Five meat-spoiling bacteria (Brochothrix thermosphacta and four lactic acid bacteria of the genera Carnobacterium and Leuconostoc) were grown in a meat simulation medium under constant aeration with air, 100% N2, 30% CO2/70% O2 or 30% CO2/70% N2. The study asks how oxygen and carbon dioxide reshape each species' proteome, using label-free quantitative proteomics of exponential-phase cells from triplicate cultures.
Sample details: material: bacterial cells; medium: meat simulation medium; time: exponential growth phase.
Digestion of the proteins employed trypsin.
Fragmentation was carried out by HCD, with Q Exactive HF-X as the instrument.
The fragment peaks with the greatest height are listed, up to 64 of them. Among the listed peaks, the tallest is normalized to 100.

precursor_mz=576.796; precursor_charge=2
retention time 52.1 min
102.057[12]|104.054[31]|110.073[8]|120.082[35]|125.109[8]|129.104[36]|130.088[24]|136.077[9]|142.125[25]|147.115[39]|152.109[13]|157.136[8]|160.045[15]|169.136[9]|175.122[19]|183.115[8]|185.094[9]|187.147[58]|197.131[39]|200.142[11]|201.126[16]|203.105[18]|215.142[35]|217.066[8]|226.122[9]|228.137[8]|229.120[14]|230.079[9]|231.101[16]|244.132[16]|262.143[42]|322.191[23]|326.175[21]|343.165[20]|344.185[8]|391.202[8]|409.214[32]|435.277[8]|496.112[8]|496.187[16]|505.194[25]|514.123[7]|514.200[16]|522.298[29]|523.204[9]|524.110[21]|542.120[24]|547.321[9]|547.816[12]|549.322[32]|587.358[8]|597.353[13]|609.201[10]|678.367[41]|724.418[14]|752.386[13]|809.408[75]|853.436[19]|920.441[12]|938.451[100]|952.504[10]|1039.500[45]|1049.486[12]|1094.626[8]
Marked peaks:
y1 +R	175.12
y2 +F	322.19
y3 +L	435.28
y4 +N	549.32
y5 +E	678.37
y6 +M	809.41
y7 +E	938.45
y8 +T	1039.50
b2 +LT	215.14
b3 +E	344.19
y7-H2O	920.44
b2-H2O	197.13
b3-H2O	326.18
a2	187.15
internal NL-CO	200.14
internal TE-CO	203.11
internal NL	228.14
internal TE	231.10
immonium E	102.06
immonium M	104.05
immonium F	120.08
Suggested sequence: LTEMENLFR - high
Mods: none
Chemical formula: C50H81N13O16S
Calculated monoisotopic mass: 1151.5645 Da
Bonds covered: 8 of 8
Organism: Leuconostoc gelidum
Precursor neutral mass: 1151.577 Da
Stretches of unproven order: none